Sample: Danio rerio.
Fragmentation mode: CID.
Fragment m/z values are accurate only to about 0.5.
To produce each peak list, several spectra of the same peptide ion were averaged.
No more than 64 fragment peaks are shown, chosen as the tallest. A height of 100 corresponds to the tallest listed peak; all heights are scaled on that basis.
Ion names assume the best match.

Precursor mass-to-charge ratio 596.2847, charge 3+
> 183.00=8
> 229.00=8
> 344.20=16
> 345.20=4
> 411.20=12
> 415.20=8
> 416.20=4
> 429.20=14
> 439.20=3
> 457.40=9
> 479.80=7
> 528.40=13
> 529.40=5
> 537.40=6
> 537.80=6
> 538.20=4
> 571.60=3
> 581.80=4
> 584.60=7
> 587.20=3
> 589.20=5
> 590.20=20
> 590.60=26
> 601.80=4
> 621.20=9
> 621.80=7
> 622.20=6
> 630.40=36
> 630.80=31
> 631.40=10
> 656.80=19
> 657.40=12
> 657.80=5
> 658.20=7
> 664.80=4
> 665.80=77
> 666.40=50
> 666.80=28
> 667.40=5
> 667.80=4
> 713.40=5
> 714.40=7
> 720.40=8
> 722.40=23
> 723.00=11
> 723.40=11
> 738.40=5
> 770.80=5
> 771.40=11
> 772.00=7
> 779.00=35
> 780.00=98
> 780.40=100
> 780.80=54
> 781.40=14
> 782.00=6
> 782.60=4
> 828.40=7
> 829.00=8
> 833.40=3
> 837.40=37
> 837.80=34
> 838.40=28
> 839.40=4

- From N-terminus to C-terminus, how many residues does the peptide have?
  15 residues in total.

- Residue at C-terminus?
  The residue is lysine (K).

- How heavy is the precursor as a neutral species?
  1785.832 Da; that is (m/z − 1.00728) times 3.

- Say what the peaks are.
  720.40 = y6; 411.20 = y7^2; 479.80 = y8^2; 537.40 = y9^2; 630.40 = y10^2; 665.80 = y11^2; 722.40 = y12^2; 780.00 = y13^2; 837.40 = y14^2; 344.20 = b3; 457.40 = b4; 714.40 = b6; 415.20 = b7^2; 656.80 = y11-H2O^2; 439.20 = b4-H2O; 429.20 = a4; 528.40 = b5 or y9-H2O^2; 590.60 = precursor-H2O^3

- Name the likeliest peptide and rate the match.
  IDDIAWDHTPNNTFK (0.99)

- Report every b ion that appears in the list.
  b3, b4, b6 and b7.